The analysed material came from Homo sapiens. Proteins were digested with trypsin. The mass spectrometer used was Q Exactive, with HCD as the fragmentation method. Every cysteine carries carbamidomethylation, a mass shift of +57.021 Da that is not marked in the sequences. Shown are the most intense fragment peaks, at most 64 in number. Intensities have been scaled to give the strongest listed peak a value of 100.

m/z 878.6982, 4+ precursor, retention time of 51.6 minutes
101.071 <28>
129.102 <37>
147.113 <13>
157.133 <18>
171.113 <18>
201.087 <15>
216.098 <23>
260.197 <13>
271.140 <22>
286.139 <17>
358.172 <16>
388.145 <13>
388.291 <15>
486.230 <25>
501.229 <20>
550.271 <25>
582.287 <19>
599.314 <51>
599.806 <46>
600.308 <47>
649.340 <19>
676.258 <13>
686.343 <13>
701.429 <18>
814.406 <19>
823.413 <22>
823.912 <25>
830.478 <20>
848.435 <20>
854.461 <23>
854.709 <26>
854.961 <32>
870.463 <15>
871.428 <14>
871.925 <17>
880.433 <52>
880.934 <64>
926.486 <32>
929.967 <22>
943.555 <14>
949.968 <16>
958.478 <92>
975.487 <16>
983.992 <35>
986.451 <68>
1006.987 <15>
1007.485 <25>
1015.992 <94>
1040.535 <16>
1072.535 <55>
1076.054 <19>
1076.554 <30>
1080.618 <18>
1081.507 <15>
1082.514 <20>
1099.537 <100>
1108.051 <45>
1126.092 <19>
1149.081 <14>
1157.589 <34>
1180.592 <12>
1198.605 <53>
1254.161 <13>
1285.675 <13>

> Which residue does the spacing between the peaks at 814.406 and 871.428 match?
Delta = 57.022; match: glycine (G) (residue mass 57.021).

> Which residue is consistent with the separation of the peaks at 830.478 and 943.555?
Gap of 113.077 observed, consistent with residue mass 113.084 for leucine or isoleucine (L/I).

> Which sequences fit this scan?
AAQSQLSQGDLVVAIDGVNTDTM(+15.99)THLEAQNKIK
Confidence in the match: 0.99
Competing matches: none in contention

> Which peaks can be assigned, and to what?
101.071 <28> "immonium Q"
129.102 <37> "y1-H2O"
147.113 <13> "y1"
157.133 <18> "?"
171.113 <18> "int. VA"
201.087 <15> "int. EA"
216.098 <23> "int. QS"
260.197 <13> "y2"
271.140 <22> "b3"
286.139 <17> "int. GDL"
358.172 <16> "b4"
388.145 <13> "int. SQGD"
388.291 <15> "y3"
486.230 <25> "b5"
501.229 <20> "?"
550.271 <25> "?"
582.287 <19> "b6-NH3"
599.314 <51> "b6"
599.806 <46> "?"
600.308 <47> "?"
649.340 <19> "?"
676.258 <13> "?"
686.343 <13> "b7"
701.429 <18> "y6"
814.406 <19> "b8"
823.413 <22> "y14++"
823.912 <25> "y14++ 13C"
830.478 <20> "y7"
848.435 <20> "y15-CH4SO++"
854.461 <23> "?"
854.709 <26> "?"
854.961 <32> "?"
870.463 <15> "?"
871.428 <14> "b9"
871.925 <17> "y15-NH3++"
880.433 <52> "y15++"
880.934 <64> "y15++ 13C"
926.486 <32> "y17-CH4SO++"
929.967 <22> "y16++"
943.555 <14> "y8"
949.968 <16> "y17-NH3++"
958.478 <92> "y17++"
975.487 <16> "?"
983.992 <35> "y18-CH4SO++"
986.451 <68> "b10"
1006.987 <15> "y18-H2O++"
1007.485 <25> "y18-NH3++"
1015.992 <94> "y18++"
1040.535 <16> "y19-CH4SO++"
1072.535 <55> "y19++"
1076.054 <19> "y20-CH4SO++"
1076.554 <30> "y20-CH4SO++ 13C"
1080.618 <18> "y9"
1081.507 <15> "?"
1082.514 <20> "b11-NH3"
1099.537 <100> "b11"
1108.051 <45> "y20++"
1126.092 <19> "?"
1149.081 <14> "y21-NH3++"
1157.589 <34> "y21++"
1180.592 <12> "b12-H2O"
1198.605 <53> "b12"
1254.161 <13> "?"
1285.675 <13> "?"